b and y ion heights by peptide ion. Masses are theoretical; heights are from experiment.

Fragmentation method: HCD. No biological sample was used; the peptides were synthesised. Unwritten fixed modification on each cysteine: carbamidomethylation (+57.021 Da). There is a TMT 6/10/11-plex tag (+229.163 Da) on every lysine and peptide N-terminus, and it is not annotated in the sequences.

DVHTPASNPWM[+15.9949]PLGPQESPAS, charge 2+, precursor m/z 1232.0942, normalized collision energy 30
  mz:274.140 y:3440 assignment:y3
  mz:345.197 y:3332 assignment:b1
  mz:361.172 y:1827 assignment:y4
  mz:444.266 y:1505 assignment:b2
  mz:581.324 y:3764 assignment:b3
  mz:667.838 y:968 assignment:b10++
  mz:682.372 y:9032 assignment:b4
  mz:715.326 y:5053 assignment:y7
  mz:741.356 y:3225 assignment:b11++
  mz:772.347 y:4087 assignment:y8
  mz:850.462 y:1827 assignment:b6
  mz:937.494 y:860 assignment:b7
  mz:982.484 y:9999 assignment:y10
  mz:1051.537 y:7851 assignment:b8
  mz:1129.519 y:538 assignment:y11
  mz:1148.590 y:1075 assignment:b9
  mz:1334.669 y:1936 assignment:b10
  mz:1412.651 y:538 assignment:y13
  mz:1481.704 y:3117 assignment:b11

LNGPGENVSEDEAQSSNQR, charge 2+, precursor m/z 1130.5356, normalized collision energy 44
  mz:175.119 y:7001 assignment:y1
  mz:303.178 y:1999 assignment:y2
  mz:343.254 y:9501 assignment:b1
  mz:417.220 y:1000 assignment:y3
  mz:457.297 y:9999 assignment:b2
  mz:504.252 y:1600 assignment:y4
  mz:514.319 y:5497 assignment:b3
  mz:591.284 y:1899 assignment:y5
  mz:611.371 y:400 assignment:b4
  mz:668.393 y:1800 assignment:b5
  mz:719.343 y:1200 assignment:y6
  mz:790.380 y:5097 assignment:y7
  mz:797.435 y:3401 assignment:b6
  mz:902.391 y:1100 assignment:y17++
  mz:911.478 y:5898 assignment:b7
  mz:919.423 y:8300 assignment:y8
  mz:1010.547 y:1300 assignment:b8
  mz:1034.450 y:1899 assignment:y9
  mz:1097.579 y:600 assignment:b9
  mz:1163.492 y:700 assignment:y10
  mz:1226.621 y:400 assignment:b10
  mz:1250.524 y:1899 assignment:y11
  mz:1341.648 y:1000 assignment:b11
  mz:1349.593 y:700 assignment:y12
  mz:1463.636 y:800 assignment:y13
  mz:1803.774 y:500 assignment:y17

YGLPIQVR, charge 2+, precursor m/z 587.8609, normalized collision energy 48
  mz:175.119 y:6801 assignment:y1
  mz:258.169 y:100 assignment:y4++
  mz:274.187 y:1200 assignment:y2
  mz:393.234 y:2300 assignment:b1
  mz:402.246 y:700 assignment:y3
  mz:450.255 y:7099 assignment:b2
  mz:515.330 y:200 assignment:y4
  mz:563.339 y:9999 assignment:b3
  mz:612.383 y:1400 assignment:y5
  mz:660.392 y:600 assignment:b4
  mz:725.467 y:200 assignment:y6
  mz:773.476 y:700 assignment:b5
  mz:782.488 y:600 assignment:y7
  mz:901.534 y:100 assignment:b6

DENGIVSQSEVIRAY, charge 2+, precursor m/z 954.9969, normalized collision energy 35
  mz:182.081 y:600 assignment:y1
  mz:253.118 y:500 assignment:y2
  mz:345.197 y:9999 assignment:b1
  mz:409.219 y:1999 assignment:y3
  mz:474.240 y:4599 assignment:b2
  mz:522.303 y:1300 assignment:y4
  mz:588.283 y:3000 assignment:b3
  mz:621.372 y:2900 assignment:y5
  mz:645.304 y:5898 assignment:b4
  mz:750.414 y:500 assignment:y6
  mz:758.388 y:7299 assignment:b5
  mz:828.941 y:2199 assignment:b13++
  mz:837.446 y:1100 assignment:y7
  mz:857.457 y:5097 assignment:b6
  mz:864.460 y:800 assignment:b14++
  mz:944.489 y:1300 assignment:b7
  mz:965.505 y:800 assignment:y8
  mz:1052.537 y:2400 assignment:y9
  mz:1072.547 y:800 assignment:b8
  mz:1151.605 y:2300 assignment:y10
  mz:1159.579 y:400 assignment:b9
  mz:1264.690 y:600 assignment:y11
  mz:1288.622 y:1500 assignment:b10
  mz:1321.711 y:1500 assignment:y12
  mz:1387.690 y:600 assignment:b11
  mz:1435.754 y:1400 assignment:y13
  mz:1500.774 y:300 assignment:b12
  mz:1564.797 y:1800 assignment:y14

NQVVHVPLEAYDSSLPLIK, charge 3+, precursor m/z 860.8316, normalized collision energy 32
  mz:350.252 y:600 assignment:y4++
  mz:376.276 y:3200 assignment:y1
  mz:404.237 y:3000 assignment:b5++
  mz:453.772 y:1999 assignment:b6++
  mz:472.272 y:300 assignment:b2
  mz:489.360 y:1400 assignment:y2
  mz:502.298 y:200 assignment:b7++
  mz:558.840 y:600 assignment:b8++
  mz:571.340 y:600 assignment:b3
  mz:602.444 y:500 assignment:y3
  mz:623.361 y:1400 assignment:b9++
  mz:658.880 y:1999 assignment:b10++
  mz:670.409 y:2199 assignment:b4
  mz:699.497 y:9999 assignment:y4
  mz:740.411 y:800 assignment:b11++
  mz:797.925 y:1500 assignment:b12++
  mz:807.467 y:3701 assignment:b5
  mz:812.581 y:800 assignment:y5
  mz:837.979 y:400 assignment:y13++
  mz:841.441 y:1300 assignment:b13++
  mz:884.957 y:1200 assignment:b14++
  mz:899.613 y:600 assignment:y6
  mz:906.536 y:4399 assignment:b6
  mz:941.499 y:400 assignment:b15++
  mz:986.645 y:1200 assignment:y7
  mz:1046.568 y:300 assignment:b17++
  mz:1101.672 y:1300 assignment:y8
  mz:1264.735 y:800 assignment:y9
  mz:1335.772 y:500 assignment:y10
  mz:1674.952 y:400 assignment:y13

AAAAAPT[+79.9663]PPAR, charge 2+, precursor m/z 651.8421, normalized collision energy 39
  mz:175.119 y:1400 assignment:y1
  mz:246.156 y:100 assignment:y2
  mz:301.207 y:1400 assignment:b1
  mz:343.209 y:400 assignment:y3
  mz:372.244 y:1400 assignment:b2
  mz:440.262 y:9999 assignment:y4
  mz:443.282 y:2099 assignment:b3
  mz:514.319 y:3701 assignment:b4
  mz:585.356 y:5097 assignment:b5

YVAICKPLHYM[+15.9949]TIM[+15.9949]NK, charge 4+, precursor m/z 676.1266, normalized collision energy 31
  mz:376.276 y:4545 assignment:y1
  mz:490.319 y:5454 assignment:y2
  mz:514.307 y:7270 assignment:b9+++
  mz:563.339 y:909 assignment:b3
  mz:568.662 y:3635 assignment:b10+++
  mz:581.296 y:909 assignment:y7++
  mz:597.359 y:6362 assignment:b6++
  mz:617.674 y:7270 assignment:b11+++
  mz:637.354 y:9091 assignment:y3
  mz:645.886 y:909 assignment:b7++
  mz:651.356 y:4545 assignment:b12+++
  mz:689.051 y:2727 assignment:b13+++
  mz:702.428 y:8183 assignment:b8++
  mz:738.063 y:1817 assignment:b14+++
  mz:750.438 y:1817 assignment:y4
  mz:770.957 y:9999 assignment:b9++
  mz:851.486 y:2727 assignment:y5
  mz:852.489 y:2727 assignment:b10++
  mz:926.007 y:1817 assignment:b11++
  mz:933.523 y:909 assignment:y11++
  mz:998.521 y:909 assignment:y6

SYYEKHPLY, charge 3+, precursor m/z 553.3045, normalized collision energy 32
  mz:182.081 y:100 assignment:y1
  mz:295.165 y:400 assignment:y2
  mz:317.202 y:100 assignment:b1
  mz:392.218 y:1200 assignment:y3
  mz:480.266 y:300 assignment:b2
  mz:565.318 y:5800 assignment:b5++
  mz:633.848 y:9999 assignment:b6++
  mz:643.329 y:300 assignment:b3
  mz:772.371 y:500 assignment:b4

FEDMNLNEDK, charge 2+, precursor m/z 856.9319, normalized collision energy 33
  mz:376.276 y:9999 assignment:y1
  mz:377.239 y:1899 assignment:b1
  mz:491.303 y:2199 assignment:y2
  mz:506.281 y:2300 assignment:b2
  mz:620.345 y:1100 assignment:y3
  mz:621.308 y:7699 assignment:b3
  mz:734.388 y:2099 assignment:y4
  mz:752.349 y:1400 assignment:b4
  mz:847.472 y:1800 assignment:y5
  mz:866.392 y:2400 assignment:b5
  mz:961.515 y:1100 assignment:y6
  mz:979.476 y:1500 assignment:b6
  mz:1092.556 y:3300 assignment:y7
  mz:1207.583 y:800 assignment:y8
  mz:1222.561 y:700 assignment:b8
  mz:1336.625 y:900 assignment:y9
  mz:1337.588 y:2500 assignment:b9

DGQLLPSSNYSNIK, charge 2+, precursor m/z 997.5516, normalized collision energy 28
  mz:345.197 y:2900 assignment:b1
  mz:376.276 y:2700 assignment:y1
  mz:402.219 y:400 assignment:b2
  mz:489.360 y:700 assignment:y2
  mz:530.277 y:1899 assignment:b3
  mz:603.403 y:500 assignment:y3
  mz:619.833 y:300 assignment:y9++
  mz:643.361 y:4099 assignment:b4
  mz:676.375 y:100 assignment:y10++
  mz:690.435 y:800 assignment:y4
  mz:756.445 y:9999 assignment:b5
  mz:853.498 y:600 assignment:y5
  mz:940.530 y:300 assignment:b7
  mz:967.541 y:500 assignment:y6
  mz:1027.562 y:200 assignment:b8
  mz:1054.573 y:400 assignment:y7
  mz:1141.605 y:600 assignment:y8
  mz:1238.658 y:7699 assignment:y9
  mz:1304.668 y:200 assignment:b10
  mz:1351.742 y:1200 assignment:y10
  mz:1391.700 y:200 assignment:b11
  mz:1464.826 y:300 assignment:y11
  mz:1505.743 y:300 assignment:b12
  mz:1618.827 y:300 assignment:b13
  mz:1649.906 y:600 assignment:y13

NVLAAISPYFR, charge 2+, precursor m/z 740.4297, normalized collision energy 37
  mz:175.119 y:6801 assignment:y1
  mz:322.187 y:900 assignment:y2
  mz:344.213 y:9999 assignment:b1
  mz:443.282 y:8398 assignment:b2
  mz:485.251 y:300 assignment:y3
  mz:556.366 y:6498 assignment:b3
  mz:582.303 y:2400 assignment:y4
  mz:627.403 y:7001 assignment:b4
  mz:669.336 y:2400 assignment:y5
  mz:698.440 y:9501 assignment:b5
  mz:782.420 y:1800 assignment:y6
  mz:811.524 y:4599 assignment:b6
  mz:853.457 y:3798 assignment:y7
  mz:898.556 y:5000 assignment:b7
  mz:924.494 y:6899 assignment:y8
  mz:995.609 y:200 assignment:b8
  mz:1037.578 y:7499 assignment:y9
  mz:1136.646 y:5200 assignment:y10
  mz:1158.672 y:900 assignment:b9

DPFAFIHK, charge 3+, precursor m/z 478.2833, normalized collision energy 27
  mz:257.171 y:7900 assignment:y2++
  mz:313.713 y:2500 assignment:y3++
  mz:345.197 y:1600 assignment:b1
  mz:376.276 y:4399 assignment:y1
  mz:387.247 y:1000 assignment:y4++
  mz:422.766 y:400 assignment:y5++
  mz:442.250 y:300 assignment:b2
  mz:513.335 y:9999 assignment:y2
  mz:529.287 y:900 assignment:b7++
  mz:544.826 y:1600 assignment:y7++
  mz:589.318 y:1100 assignment:b3
  mz:626.419 y:1400 assignment:y3
  mz:660.355 y:5400 assignment:b4
  mz:773.487 y:200 assignment:y4
  mz:807.424 y:6699 assignment:b5
  mz:920.508 y:2600 assignment:b6

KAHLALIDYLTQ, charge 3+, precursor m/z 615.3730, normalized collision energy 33
  mz:147.076 y:2800 assignment:y1
  mz:248.124 y:2900 assignment:y2
  mz:294.218 y:100 assignment:b1++
  mz:398.266 y:400 assignment:b3++
  mz:454.808 y:700 assignment:b4++
  mz:490.326 y:1700 assignment:b5++
  mz:546.868 y:2800 assignment:b6++
  mz:587.428 y:100 assignment:b1
  mz:603.410 y:1700 assignment:b7++
  mz:660.924 y:9999 assignment:b8++
  mz:742.456 y:3899 assignment:b9++
  mz:798.997 y:1100 assignment:b10++
  mz:849.521 y:100 assignment:b11++

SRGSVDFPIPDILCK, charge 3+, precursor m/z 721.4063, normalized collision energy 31
  mz:268.657 y:100 assignment:y2++
  mz:325.199 y:200 assignment:y3++
  mz:376.276 y:1100 assignment:y1
  mz:416.230 y:6401 assignment:b6++
  mz:439.254 y:400 assignment:y5++
  mz:487.781 y:5200 assignment:y6++
  mz:489.764 y:2199 assignment:b7++
  mz:536.306 y:3401 assignment:y2
  mz:538.290 y:7499 assignment:b8++
  mz:592.849 y:200 assignment:y8++
  mz:594.832 y:9501 assignment:b9++
  mz:643.359 y:200 assignment:b10++
  mz:649.390 y:2600 assignment:y3
  mz:666.383 y:100 assignment:y9++
  mz:700.872 y:3100 assignment:b11++
  mz:716.425 y:100 assignment:b5
  mz:757.414 y:1300 assignment:b12++
  mz:762.474 y:1700 assignment:y4
  mz:813.956 y:800 assignment:b13++
  mz:831.452 y:1400 assignment:b6
  mz:877.501 y:1000 assignment:y5
  mz:893.972 y:100 assignment:b14++
  mz:974.554 y:9999 assignment:y6
  mz:978.521 y:1400 assignment:b7
  mz:1087.638 y:500 assignment:y7
  mz:1184.691 y:400 assignment:y8
  mz:1188.657 y:3401 assignment:b9
  mz:1331.760 y:1100 assignment:y9
  mz:1400.737 y:200 assignment:b11